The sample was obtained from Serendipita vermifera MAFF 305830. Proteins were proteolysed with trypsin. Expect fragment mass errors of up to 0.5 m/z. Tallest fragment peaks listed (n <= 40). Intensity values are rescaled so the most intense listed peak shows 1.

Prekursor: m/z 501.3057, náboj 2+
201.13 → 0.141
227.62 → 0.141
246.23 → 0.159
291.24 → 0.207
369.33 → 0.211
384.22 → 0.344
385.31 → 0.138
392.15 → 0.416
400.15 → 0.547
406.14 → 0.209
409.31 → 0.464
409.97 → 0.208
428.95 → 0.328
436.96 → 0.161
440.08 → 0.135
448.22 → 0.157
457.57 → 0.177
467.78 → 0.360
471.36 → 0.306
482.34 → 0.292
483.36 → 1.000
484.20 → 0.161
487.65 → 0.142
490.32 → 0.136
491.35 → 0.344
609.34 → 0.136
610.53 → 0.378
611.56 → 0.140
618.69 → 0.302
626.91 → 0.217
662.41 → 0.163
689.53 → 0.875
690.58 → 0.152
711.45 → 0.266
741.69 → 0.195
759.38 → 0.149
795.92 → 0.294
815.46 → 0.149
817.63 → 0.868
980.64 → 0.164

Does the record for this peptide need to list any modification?
No.

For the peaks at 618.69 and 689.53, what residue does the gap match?
The residue mass of alanine (A) is 71.04, which matches the gap of 70.84.

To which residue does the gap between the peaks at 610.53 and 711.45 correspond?
The residue mass of threonine (T) is 101.05, which matches the gap of 100.92.

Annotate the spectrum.
y(3) +SGK 291.24
y(4) +T 392.15
y(6) +LI 618.69
y(7) +A 689.53
y(8) +Q 817.63
y(8)(2+) 409.31
b(4) 384.22
b(6) +LI 610.53
b(7) +T 711.45
b(6) iso1 611.56
y(7) iso1 690.58

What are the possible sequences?
ALQALITSGK (99%)

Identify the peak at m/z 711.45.
The peak at m/z 711.45 belongs to b(7), i.e. the first 7 residues (ALQALIT), charge 1+.

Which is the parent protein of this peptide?
Enoyl reductase (ER) domain-containing protein (M408DRAFT_68665, A0A0C3BBY6), residues 306 to 315.